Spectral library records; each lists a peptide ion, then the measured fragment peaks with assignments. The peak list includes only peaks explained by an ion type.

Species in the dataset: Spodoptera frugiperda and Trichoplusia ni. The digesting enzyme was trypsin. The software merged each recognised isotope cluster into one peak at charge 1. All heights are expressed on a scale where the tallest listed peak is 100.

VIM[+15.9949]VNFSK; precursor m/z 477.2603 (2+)
120.081 6 imm(F)
129.102 12 y1-H2O
147.113 14 y1
185.165 92 a2
213.160 23 b2
234.145 13 y2
247.111 5 internal M[+15.9949]V
360.195 7 b3
361.154 6 internal M[+15.9949]VN
381.213 13 y3
395.727 6 y7-CH4SO++
427.726 16 y7++
445.261 5 prec-CH4SO++
495.259 18 y4
576.310 10 y5-H2O
594.323 34 y5
677.364 69 y6-CH4SO
741.361 100 y6
790.447 7 y7-CH4SO
854.443 14 y7
Certainty: 99%

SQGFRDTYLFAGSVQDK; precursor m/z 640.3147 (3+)
120.081 82 imm(F)
129.103 10 y1-H2O
136.076 38 imm(Y)
147.113 10 y1
262.141 11 y2
373.171 10 y3-NH3
576.299 13 b5
633.324 81 y6
704.356 59 y7
792.372 15 b7
851.427 100 y8
955.426 95 b8
1040.523 15 a9
1068.513 69 b9
Certainty: 99%

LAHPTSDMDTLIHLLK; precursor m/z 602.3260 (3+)
129.103 13 y1-H2O
130.086 15 y1-NH3
147.113 61 y1
251.149 31 internal IH
260.196 15 y2
322.188 100 b3
364.236 21 internal LIH
373.281 16 y3
401.166 17 internal PTSD
510.345 66 y4
623.430 50 y5
722.346 67 b7
736.503 19 y6
742.400 27 y13++
837.556 24 y7
846.434 30 y15++
952.577 30 y8
968.403 18 b9
Certainty: 99%